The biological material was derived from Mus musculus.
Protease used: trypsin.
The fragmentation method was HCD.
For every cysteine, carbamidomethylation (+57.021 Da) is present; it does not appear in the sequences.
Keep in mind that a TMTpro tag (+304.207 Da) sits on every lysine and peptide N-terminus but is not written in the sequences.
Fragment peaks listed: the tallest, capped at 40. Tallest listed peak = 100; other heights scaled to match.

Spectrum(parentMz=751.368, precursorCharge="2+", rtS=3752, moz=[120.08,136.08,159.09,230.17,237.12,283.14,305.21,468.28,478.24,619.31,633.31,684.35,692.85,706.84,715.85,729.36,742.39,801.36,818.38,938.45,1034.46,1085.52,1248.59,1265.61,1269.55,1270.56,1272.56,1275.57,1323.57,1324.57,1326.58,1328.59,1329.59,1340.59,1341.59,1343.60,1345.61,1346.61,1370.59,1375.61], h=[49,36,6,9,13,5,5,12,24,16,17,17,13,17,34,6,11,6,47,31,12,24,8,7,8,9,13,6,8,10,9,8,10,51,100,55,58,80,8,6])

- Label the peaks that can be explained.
  120.08 immonium F, 136.08 immonium Y, 237.12 y2+, 305.21 tag ion, 468.28 b1+, 478.24 b5++, 633.31 b7++, 684.35 b3+, 706.84 b8++, 801.36 y6-NH3+, 818.38 y6+, 938.45 b5-NH3+, 1034.46 y8+, 1085.52 b6-NH3+, 1248.59 b7-NH3+, 1265.61 b7+

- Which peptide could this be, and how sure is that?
  YTDRDFYFA - confident